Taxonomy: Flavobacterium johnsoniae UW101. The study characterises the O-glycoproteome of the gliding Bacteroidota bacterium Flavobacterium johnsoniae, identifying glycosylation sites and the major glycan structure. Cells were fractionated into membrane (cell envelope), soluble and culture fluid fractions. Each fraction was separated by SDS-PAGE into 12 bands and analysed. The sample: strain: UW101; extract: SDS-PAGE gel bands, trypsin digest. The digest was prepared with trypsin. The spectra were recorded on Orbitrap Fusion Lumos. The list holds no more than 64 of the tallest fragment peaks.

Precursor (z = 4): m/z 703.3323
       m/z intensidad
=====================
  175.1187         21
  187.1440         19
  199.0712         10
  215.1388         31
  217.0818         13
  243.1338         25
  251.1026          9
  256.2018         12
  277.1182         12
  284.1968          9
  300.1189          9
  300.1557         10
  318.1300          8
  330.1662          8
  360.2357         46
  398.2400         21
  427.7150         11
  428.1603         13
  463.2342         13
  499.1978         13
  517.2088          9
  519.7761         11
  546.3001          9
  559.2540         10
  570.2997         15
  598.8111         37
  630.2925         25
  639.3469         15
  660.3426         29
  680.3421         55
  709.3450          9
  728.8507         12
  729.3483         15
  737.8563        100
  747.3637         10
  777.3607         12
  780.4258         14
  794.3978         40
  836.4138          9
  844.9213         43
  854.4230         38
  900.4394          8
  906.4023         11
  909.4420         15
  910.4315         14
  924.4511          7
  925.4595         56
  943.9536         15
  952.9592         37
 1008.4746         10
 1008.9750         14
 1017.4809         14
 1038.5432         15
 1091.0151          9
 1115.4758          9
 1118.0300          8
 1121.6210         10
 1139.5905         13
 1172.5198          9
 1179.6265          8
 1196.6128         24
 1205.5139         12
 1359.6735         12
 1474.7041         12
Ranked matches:
- IEGAGMAFESETIDYGTIAH(+57.02)NADGKR, 90%
Mods: carbamidomethylation on H20
Formula: C119H184N34O43S
Precursor mass error: +0.8 ppm
Matched intensity: 82%
Backbone bonds with an ion: 20 of 25
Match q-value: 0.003
Protein match: DUF1573 domain-containing protein (Fjoh_1722, A5FJ62)
Order not shown by the fragments: I1-E2, A4-M6, A22-D23, G24-K25
Fragment annotation:
m/z 175.1187: y1
m/z 199.0712: internal-ES-H2O
m/z 215.1388: a2
m/z 217.0818: internal-ES
m/z 243.1338: b2
m/z 277.1182: internal-FE
m/z 300.1189: internal-SET-H2O
m/z 300.1557: b3
m/z 318.1300: internal-SET
m/z 330.1662: internal-TID
m/z 360.2357: y3
m/z 427.7150: y7++
m/z 463.2342: y8++
m/z 519.7761: y9++
m/z 546.3001: y5
m/z 559.2540: b6
m/z 570.2997: y10++
m/z 598.8111: y11++
m/z 630.2925: b7
m/z 660.3426: y6
m/z 680.3421: y12++
m/z 728.8507: y13-H2O++
m/z 729.3483: y13-NH3++
m/z 737.8563: y13++
m/z 777.3607: b8
m/z 794.3978: y14++
m/z 836.4138: y7-H2O
m/z 844.9213: y15++
m/z 854.4230: y7
m/z 900.4394: y16-H2O++
m/z 906.4023: b9
m/z 909.4420: y16++
m/z 925.4595: y8
m/z 943.9536: y17-H2O++
m/z 952.9592: y17++
m/z 1008.4746: y18-H2O++
m/z 1008.9750: y18-NH3++
m/z 1017.4809: y18++
m/z 1038.5432: y9
m/z 1091.0151: y19++
m/z 1118.0300: y20-NH3++
m/z 1139.5905: y10
m/z 1196.6128: y11
m/z 1205.5139: b12-H2O
m/z 1359.6735: y12
m/z 1474.7041: y13